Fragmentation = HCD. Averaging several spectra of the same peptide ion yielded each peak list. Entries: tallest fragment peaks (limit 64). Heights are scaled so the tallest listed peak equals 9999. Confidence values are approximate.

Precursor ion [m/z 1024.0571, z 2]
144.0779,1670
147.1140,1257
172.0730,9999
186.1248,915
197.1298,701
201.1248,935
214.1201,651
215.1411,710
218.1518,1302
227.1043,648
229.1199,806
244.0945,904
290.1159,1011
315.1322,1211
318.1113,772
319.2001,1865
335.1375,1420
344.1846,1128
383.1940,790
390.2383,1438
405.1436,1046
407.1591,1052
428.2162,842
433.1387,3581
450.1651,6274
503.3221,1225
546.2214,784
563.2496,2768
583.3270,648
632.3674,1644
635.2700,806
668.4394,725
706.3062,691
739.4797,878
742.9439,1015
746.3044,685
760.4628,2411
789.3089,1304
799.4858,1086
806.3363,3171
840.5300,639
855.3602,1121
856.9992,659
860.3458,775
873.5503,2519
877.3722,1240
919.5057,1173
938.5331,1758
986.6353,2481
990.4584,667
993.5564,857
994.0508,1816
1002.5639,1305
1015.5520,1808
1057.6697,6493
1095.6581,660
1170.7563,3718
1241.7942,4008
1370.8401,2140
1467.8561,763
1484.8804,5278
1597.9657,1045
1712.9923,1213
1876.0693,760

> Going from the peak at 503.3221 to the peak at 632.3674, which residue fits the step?
A difference of 129.0453 is observed; it matches glutamate (E), residue mass 129.0426.

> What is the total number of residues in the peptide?
18 residues in total.

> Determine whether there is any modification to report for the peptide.
Yes, the peptide is modified: carbamylation on the N-terminus.

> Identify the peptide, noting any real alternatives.
[+43.0058]-QYDINEAIALLKELATAK
Est. probability: 0.99

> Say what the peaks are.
{"y1 +K": 147.1140, "y2 +A": 218.1518, "y3 +T": 319.2001, "y4 +A": 390.2383, "y5 +L": 503.3221, "y6 +E": 632.3674, "y7 +K": 760.4628, "y8 +L": 873.5503, "y9 +L": 986.6353, "y10 +A": 1057.6697, "y11 +I": 1170.7563, "y12 +A": 1241.7942, "y13 +E": 1370.8401, "y14 +N": 1484.8804, "y14(2+)": 742.9439, "y15 +I": 1597.9657, "y15(2+)": 799.4858, "y16 +D": 1712.9923, "y16(2+)": 856.9992, "y17 +Y": 1876.0693, "y17(2+)": 938.5331, "b1 +[+43.0058]-Q": 172.0730, "b2 +Y": 335.1375, "b3 +D": 450.1651, "b4 +I": 563.2496, "b6 +NE": 806.3363, "b7 +A": 877.3722, "b8 +I": 990.4584, "y2-NH3": 201.1248, "y14-NH3": 1467.8561, "b2-NH3": 318.1113, "b3-NH3": 433.1387, "b4-NH3": 546.2214, "b6-NH3": 789.3089, "b7-NH3": 860.3458, "a1": 144.0779, "p-NH3(2+)": 1015.5520, "int(DI)": 229.1199, "int(NE)": 244.0945, "int(NEA)": 315.1322, "int(INEA)": 428.2162}

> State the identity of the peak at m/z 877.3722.
m/z 877.3722 corresponds to b7, i.e. the first 7 residues (QYDINEA), charge 1+.